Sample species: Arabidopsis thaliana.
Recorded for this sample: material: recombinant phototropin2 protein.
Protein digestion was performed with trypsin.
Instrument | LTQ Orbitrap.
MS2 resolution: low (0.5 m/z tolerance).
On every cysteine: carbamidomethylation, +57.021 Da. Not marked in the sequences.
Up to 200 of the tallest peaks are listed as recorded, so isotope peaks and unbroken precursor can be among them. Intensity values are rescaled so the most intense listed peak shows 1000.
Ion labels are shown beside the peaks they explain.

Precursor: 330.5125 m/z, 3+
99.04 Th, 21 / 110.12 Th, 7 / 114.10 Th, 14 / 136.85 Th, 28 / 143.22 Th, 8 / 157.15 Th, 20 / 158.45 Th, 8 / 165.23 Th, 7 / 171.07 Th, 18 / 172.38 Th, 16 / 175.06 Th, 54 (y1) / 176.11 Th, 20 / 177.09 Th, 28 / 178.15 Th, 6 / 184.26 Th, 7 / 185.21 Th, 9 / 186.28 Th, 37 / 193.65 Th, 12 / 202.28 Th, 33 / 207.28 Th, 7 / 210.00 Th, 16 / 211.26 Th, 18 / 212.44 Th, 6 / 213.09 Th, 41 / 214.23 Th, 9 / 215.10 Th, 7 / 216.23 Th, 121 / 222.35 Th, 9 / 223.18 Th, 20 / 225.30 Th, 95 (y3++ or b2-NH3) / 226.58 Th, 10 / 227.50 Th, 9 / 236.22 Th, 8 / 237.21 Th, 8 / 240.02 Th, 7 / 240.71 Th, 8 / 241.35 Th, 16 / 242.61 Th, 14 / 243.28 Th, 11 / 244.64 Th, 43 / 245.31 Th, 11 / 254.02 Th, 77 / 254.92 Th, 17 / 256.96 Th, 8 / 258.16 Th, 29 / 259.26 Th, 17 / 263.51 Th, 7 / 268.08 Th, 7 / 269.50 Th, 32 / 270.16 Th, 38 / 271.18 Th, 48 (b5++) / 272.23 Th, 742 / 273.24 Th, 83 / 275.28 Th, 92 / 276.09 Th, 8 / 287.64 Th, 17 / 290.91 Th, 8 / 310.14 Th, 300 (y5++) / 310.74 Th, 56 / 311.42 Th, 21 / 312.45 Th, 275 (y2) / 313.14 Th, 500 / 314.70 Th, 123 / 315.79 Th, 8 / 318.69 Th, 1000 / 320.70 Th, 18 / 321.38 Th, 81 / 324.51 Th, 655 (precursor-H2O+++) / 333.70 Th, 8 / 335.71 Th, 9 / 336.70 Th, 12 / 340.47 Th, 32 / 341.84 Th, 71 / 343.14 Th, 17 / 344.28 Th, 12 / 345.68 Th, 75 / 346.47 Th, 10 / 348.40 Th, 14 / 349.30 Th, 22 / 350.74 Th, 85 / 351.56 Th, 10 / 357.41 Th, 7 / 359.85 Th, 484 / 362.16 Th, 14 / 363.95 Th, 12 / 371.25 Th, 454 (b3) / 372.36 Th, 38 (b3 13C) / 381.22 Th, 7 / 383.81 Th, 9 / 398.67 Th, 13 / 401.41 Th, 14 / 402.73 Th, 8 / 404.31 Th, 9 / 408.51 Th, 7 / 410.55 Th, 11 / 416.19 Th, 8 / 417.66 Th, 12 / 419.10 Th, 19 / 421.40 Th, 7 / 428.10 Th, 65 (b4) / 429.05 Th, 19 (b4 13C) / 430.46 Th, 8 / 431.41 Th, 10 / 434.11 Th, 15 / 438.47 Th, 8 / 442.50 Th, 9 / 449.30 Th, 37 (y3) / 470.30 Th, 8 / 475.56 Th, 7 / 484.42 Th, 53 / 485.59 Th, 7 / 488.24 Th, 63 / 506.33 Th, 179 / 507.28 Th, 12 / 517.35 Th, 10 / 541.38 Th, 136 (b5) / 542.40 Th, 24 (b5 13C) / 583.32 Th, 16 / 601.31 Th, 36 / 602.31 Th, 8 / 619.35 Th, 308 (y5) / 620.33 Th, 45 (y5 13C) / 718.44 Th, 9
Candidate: LQEGIHHR - 75%; or LQEIGHHR - 5%
Precursor neutral mass: 988.516 Da